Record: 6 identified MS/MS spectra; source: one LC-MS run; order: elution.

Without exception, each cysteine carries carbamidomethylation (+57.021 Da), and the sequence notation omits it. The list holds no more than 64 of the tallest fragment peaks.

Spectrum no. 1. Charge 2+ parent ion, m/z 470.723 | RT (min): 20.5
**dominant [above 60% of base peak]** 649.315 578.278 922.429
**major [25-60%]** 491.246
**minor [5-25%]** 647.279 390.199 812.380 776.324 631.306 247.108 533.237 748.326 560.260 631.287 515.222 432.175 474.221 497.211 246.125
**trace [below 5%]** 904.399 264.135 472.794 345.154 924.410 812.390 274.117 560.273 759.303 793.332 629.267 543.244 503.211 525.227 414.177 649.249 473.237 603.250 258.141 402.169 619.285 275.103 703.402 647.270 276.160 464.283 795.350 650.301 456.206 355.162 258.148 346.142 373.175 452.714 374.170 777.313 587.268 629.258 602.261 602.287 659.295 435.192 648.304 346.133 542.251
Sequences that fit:
1. QYASTNEK (0.99)
Modified residues: none | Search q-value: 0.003 | Termini: one end was not made by the enzyme
Labelled peaks:
  390.199 y3+
  491.246 y4+
  246.125 y4++
  578.278 y5+
  649.315 y6+
  812.380 y7+
  258.148 y2-H2O+
  373.175 y3-NH3+
  473.237 y4-H2O+
  474.221 y4-NH3+
  560.273 y5-H2O+
  631.306 y6-H2O+
  795.350 y7-NH3+
  274.117 b2-H2O+
  275.103 b2-NH3+
  345.154 b3-H2O+
  346.142 b3-NH3+
  533.237 b5-H2O+
  647.279 b6-H2O+
  776.324 b7-H2O+
  777.313 b7-NH3+
  264.135 a2+
  374.170 int(ASTN)
  432.175 int(STNE)

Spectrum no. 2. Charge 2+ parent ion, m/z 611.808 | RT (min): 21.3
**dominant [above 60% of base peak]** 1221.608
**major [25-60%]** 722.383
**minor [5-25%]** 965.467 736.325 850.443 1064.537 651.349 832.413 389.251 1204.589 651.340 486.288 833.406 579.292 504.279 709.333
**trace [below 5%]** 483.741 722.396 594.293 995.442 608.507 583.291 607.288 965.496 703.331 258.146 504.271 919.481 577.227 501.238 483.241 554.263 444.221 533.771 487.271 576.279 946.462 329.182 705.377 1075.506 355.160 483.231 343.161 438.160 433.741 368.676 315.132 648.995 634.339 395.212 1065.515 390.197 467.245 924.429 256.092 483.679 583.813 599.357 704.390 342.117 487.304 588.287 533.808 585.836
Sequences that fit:
1. GTVN(deam)QAFDGKGK (0.98)
Modified residues: deamidation on N4 | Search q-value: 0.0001
Labelled peaks:
  389.251 y4+
  504.279 y5+
  651.349 y6+
  722.383 y7+
  850.443 y8+
  965.467 y9+
  483.241 y9++
  1064.537 y10+
  583.291 y11++
  258.146 b3+
  501.238 b5+
  833.406 y8-NH3+
  355.160 b4-H2O+
  554.263 b6-H2O+
  315.132 int(N(deam)QA)
  343.161 int(VN(deam)Q)

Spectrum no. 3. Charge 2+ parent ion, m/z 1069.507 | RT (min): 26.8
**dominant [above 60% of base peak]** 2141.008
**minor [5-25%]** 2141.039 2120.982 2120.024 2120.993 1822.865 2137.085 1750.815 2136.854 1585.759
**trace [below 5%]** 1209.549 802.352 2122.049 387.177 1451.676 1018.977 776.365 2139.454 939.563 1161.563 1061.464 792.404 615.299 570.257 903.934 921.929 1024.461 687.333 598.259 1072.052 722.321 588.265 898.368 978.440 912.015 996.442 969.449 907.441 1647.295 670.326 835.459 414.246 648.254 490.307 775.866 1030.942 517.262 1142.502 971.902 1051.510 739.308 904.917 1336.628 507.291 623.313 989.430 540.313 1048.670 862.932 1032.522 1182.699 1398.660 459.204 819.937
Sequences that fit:
1. TVDASNVDKTEAN(deam)GGGNFVNK (0.85)
Modified residues: deamidation on N13
Labelled peaks:
  507.291 y4+
  792.404 y8+
  907.441 y9+
  1336.628 y13+
  1451.676 y14+
  775.866 y15++
  1822.865 y18+
  969.449 y19++
  1018.977 y20++
  588.265 b6+
  687.333 b7+
  802.352 b8+
  996.442 b20++
  570.257 b6-H2O+
  722.321 b15-NH3++
  776.365 y15++ isotope

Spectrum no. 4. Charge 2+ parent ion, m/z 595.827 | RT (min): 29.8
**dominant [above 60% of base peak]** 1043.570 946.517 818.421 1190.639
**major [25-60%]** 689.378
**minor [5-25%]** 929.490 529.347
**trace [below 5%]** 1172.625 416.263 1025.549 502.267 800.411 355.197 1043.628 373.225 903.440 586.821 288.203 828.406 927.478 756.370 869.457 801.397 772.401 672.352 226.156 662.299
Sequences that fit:
1. FPKECLQIR (0.99)
Modified residues: only the fixed ones | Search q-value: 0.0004 | Termini: one end was not made by the enzyme
Labelled peaks:
  288.203 y2+
  416.263 y3+
  529.347 y4+
  689.378 y5+
  818.421 y6+
  946.517 y7+
  1043.570 y8+
  373.225 b3+
  502.267 b4+
  662.299 b5+
  903.440 b7+
  672.352 y5-NH3+
  800.411 y6-H2O+
  801.397 y6-NH3+
  929.490 y7-NH3+
  586.821 parent-H2O++
  1190.639 parent+
  226.156 int(PK)
  355.197 int(PKE)
  756.370 int(PKECLQ)

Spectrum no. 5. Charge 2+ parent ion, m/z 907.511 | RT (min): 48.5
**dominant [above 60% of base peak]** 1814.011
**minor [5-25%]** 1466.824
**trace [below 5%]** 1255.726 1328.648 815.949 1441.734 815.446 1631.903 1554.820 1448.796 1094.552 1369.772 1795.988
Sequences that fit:
1. AIYPNPSKDEVNILLK (0.90)
Modified residues: none | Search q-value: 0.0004 | Termini: one end was not made by the enzyme
Labelled peaks:
  1255.726 y11+
  1369.772 y12+
  1466.824 y13+
  815.446 y14++
  1328.648 b12+
  1441.734 b13+
  1554.820 b14+
  1814.011 parent+
  815.949 y14++ isotope

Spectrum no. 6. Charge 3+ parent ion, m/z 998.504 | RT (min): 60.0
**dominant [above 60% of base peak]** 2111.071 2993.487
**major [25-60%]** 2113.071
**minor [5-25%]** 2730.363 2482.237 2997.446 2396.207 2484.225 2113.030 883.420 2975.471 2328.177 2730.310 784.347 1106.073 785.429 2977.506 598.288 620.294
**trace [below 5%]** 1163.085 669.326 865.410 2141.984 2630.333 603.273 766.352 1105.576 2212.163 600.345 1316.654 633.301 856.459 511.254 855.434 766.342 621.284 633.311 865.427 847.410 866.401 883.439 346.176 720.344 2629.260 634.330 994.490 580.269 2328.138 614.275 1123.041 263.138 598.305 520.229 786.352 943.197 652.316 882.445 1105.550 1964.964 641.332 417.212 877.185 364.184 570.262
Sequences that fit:
1. YVTFSAN(deam)VPTGDVDYLMVRPMGTFAIK (0.90)
Modified residues: deamidation on N7 | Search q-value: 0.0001
Labelled peaks:
  2111.071 y19+
  1105.576 y20++
  1163.085 y21++
  2396.207 y22+
  2630.333 y24+
  263.138 b2+
  364.184 b3+
  511.254 b4+
  598.288 b5+
  669.326 b6+
  784.347 b7+
  883.420 b8+
  346.176 b3-H2O+
  580.269 b5-H2O+
  766.342 b7-H2O+
  865.410 b8-H2O+
  866.401 b8-NH3+
  2113.030 b19-NH3+
  641.332 a6+
  2993.487 parent+
  1106.073 y20++ isotope

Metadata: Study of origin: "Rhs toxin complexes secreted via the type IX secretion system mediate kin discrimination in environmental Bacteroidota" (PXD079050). The sample was sourced from Chryseobacterium nematophagum. Experimental condition: material: culture supernatant (secreted proteins); genotype: wild type; time: overnight culture; extract: TCA precipitation. The peptides come from proteins digested with trypsin. Instrument of acquisition: timsTOF HT.